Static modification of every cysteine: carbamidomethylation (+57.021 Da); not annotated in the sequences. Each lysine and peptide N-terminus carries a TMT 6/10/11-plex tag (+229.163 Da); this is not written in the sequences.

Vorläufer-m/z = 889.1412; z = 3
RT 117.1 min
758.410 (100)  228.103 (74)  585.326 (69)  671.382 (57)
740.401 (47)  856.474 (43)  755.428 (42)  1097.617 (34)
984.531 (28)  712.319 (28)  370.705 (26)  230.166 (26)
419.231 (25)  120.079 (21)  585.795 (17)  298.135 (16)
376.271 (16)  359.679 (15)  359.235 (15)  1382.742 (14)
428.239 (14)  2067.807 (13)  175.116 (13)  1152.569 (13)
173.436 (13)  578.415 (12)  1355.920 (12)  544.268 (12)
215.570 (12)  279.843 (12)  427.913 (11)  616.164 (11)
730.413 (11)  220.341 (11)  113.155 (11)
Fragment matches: y1 +R = 175.12, y3 +AL = 359.24, y5 +PE = 585.33, y7 +GL = 755.43, y8 +T = 856.47, y9 +Q = 984.53, y10 +L = 1097.62, y13 +ADV = 1382.74, b4 = 671.38, b5 +S = 758.41, b5-H2O = 740.40, b9-H2O = 1152.57, a5 = 730.41, PEA internal = 298.14, tag ion = 230.17
Possible sequences:
#1 VVQDSPPMSLADVLQTGLPEALR, probability 90%
Chemical formula: C114[13C]4H198N29[15N]O37S
Calculated mass: 2664.4359 Da
Share of listed intensity explained: 59%
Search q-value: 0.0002
Source protein: Disintegrin and metalloproteinase domain-containing protein 15 (Adam15, O88839)
Residues: 49-71
Precursor neutral mass: 2664.402 Da
Stretches of unproven order: V1-D4, P6-L10, A11-V13, G17-L18, P19-E20, A21-L22

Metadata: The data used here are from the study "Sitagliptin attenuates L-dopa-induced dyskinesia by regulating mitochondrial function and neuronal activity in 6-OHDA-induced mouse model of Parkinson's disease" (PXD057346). The sample originates from Mus musculus. Sample details: run type: fraction series; material: striatum; mixed conditions: vehicle + L-dopa and sitagliptin + L-dopa; fraction: fraction 11. enzyme=trypsin. Acquisition details: instrument Orbitrap Exploris 240, fragmentation HCD.